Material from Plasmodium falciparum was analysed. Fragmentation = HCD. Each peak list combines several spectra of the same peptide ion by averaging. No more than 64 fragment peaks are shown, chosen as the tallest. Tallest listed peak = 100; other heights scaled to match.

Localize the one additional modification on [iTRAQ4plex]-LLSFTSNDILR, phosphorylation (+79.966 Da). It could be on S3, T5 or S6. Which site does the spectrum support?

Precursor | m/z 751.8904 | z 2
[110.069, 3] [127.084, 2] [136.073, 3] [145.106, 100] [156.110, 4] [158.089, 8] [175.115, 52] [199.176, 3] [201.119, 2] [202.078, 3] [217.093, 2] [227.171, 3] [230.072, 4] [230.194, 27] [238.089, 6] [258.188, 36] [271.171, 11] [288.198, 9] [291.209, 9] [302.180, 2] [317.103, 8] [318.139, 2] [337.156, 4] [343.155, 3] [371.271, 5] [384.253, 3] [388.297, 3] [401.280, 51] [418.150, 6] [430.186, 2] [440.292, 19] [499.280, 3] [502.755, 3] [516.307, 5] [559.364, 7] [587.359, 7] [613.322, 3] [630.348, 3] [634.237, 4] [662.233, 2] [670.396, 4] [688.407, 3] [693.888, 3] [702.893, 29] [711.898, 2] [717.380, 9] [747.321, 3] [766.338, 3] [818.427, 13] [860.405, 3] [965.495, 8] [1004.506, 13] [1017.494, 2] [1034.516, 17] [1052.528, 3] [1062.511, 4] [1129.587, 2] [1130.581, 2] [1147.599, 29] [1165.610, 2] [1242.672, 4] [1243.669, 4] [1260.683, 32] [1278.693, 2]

The modification sits at S3, so the peptide is [iTRAQ4plex]-LLS[Phospho]FTSNDILR. Checked against y7 at 818.427 and y8 at 965.495: S3 fits, no fit for T5. Supporting ion data: y6 at 717.380, y7 at 818.427 and y8 at 965.495. Fit: S3, not S6.

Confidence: very strong
Peak labels: 175.115 = y1; 288.198 = y2; 401.280 = y3; 516.307 = y4; 630.348 = y5; 717.380 = y6; 818.427 = y7; 965.495 = y8; 258.188 = b1; 371.271 = b2; 158.089 = y1-NH3; 271.171 = y2-NH3; 384.253 = y3-NH3; 499.280 = y4-NH3; 613.322 = y5-NH3; 1034.516 = y9-H3PO4; 1147.599 = y10-H3PO4; 440.292 = b3-H3PO4; 587.359 = b4-H3PO4; 688.407 = b5-H3PO4; 1004.506 = b8-H3PO4; 230.194 = a1; 702.893 = prec-H3PO4(2+); 199.176 = internal IL-CO; 202.078 = internal SN; 227.171 = internal IL; 230.072 = internal ND; 317.103 = internal SND; 343.155 = internal NDI; 418.150 = internal TSND; 430.186 = internal SNDI; 145.106 = tag ion